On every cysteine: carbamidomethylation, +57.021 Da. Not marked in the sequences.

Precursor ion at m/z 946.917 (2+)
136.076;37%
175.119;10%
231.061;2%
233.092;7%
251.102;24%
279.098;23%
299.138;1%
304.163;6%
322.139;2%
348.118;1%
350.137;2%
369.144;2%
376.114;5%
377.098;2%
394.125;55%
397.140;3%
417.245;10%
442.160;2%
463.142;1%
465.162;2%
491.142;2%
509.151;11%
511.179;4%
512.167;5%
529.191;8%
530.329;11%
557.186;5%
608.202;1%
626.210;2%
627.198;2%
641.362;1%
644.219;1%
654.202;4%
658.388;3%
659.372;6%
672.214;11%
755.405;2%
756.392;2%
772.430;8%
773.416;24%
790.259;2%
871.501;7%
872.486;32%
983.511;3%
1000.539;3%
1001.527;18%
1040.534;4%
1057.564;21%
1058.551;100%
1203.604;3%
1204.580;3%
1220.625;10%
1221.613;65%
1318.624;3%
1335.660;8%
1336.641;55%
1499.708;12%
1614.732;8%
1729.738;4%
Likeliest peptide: YDDYDYGEVN[Deamidated]QLLER - 0.70 or YDDYDYGEVNQ[Deamidated]LLER - 0.25
Fragment annotation (top candidate):
y9+	1058.551
y10+	1221.613
y11+	1336.641
b3+	394.125
imm(Y)	136.076
y7+	872.486
y6+	773.416
a2+	251.102
b2+	279.098
y8+	1001.527
y12+	1499.708
y4+	530.329
b5+	672.214
internal DDYD	509.151
y3+	417.245
y1+	175.119
y13+	1614.732
a4+	529.191
y2+	304.163
b4+	557.186
b3-H2O+	376.114
b5-H2O+	654.202
y9-H2O+	1040.534
y14+	1729.738
y11-H2O+	1318.624
y10-NH3+	1204.580
y10-H2O+	1203.604
y8-H2O+	983.511
y5+	658.388
internal DYGE	465.162
internal YDY	442.160
y6-NH3+	756.392
internal DD	231.061
y6-H2O+	755.405
internal YGE	350.137
a5+	644.219
y5-NH3+	641.362

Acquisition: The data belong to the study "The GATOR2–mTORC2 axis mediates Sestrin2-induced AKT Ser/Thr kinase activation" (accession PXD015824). The biological material was derived from Homo sapiens. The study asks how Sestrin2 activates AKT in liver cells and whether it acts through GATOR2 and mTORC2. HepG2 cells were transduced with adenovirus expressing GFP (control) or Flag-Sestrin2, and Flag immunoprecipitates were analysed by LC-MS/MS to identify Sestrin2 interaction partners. Sample conditions: strain: HepG2; material: cell lysate; extract: anti-Flag pull-down; time: 24 h after adenovirus. Proteolysis was carried out with trypsin. Which instrument and fragmentation? Orbitrap Fusion and HCD.